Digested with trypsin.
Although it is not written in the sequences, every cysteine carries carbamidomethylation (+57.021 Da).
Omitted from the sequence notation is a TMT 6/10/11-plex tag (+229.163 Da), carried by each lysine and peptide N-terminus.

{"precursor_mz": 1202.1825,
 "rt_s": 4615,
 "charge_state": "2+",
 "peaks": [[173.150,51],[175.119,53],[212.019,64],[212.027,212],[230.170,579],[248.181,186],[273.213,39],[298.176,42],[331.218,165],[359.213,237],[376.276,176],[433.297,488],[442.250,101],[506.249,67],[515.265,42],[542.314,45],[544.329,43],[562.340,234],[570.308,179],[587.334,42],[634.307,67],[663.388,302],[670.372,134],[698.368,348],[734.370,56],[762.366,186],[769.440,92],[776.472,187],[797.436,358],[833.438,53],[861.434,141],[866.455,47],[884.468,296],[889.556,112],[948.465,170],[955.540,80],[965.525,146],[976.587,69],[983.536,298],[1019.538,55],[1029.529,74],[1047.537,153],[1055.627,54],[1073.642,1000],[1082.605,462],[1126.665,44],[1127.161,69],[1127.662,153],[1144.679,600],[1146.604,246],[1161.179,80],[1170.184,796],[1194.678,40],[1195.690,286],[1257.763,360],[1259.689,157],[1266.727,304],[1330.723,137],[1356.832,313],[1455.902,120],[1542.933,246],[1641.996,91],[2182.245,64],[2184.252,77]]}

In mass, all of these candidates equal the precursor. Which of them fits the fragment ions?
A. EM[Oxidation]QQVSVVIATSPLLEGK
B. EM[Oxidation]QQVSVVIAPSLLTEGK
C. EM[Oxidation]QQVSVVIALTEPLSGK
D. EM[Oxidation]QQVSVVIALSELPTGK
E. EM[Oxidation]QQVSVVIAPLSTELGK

EM[Oxidation]QQVSVVIAPSLLTEGK (B).

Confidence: high, 99%
Explained peaks:
230.170  whole tag
298.176  PSL internal
331.218  a1
359.213  b1
376.276  y1
433.297  y2
442.250  b2-64
506.249  b2
544.329  y3-18
562.340  y3
570.308  b3-64
634.307  b3
663.388  y4
698.368  b4-64
734.370  a4
762.366  b4
776.472  y5
797.436  b5-64
833.438  a5
861.434  b5
884.468  b6-64
889.556  y6
948.465  b6
976.587  y7
983.536  b7-64
1019.538  a7
1029.529  b7-18
1047.537  b7
1055.627  y8-18
1073.642  y8
1082.605  b8-64
1126.665  y9-18
1127.662  y9-17
1144.679  y9
1146.604  b8
1170.184  parent-64(2+)
1195.690  b9-64
1257.763  y10
1259.689  b9
1266.727  b10-64
1330.723  b10
1356.832  y11
1455.902  y12
1542.933  y13
1641.996  y14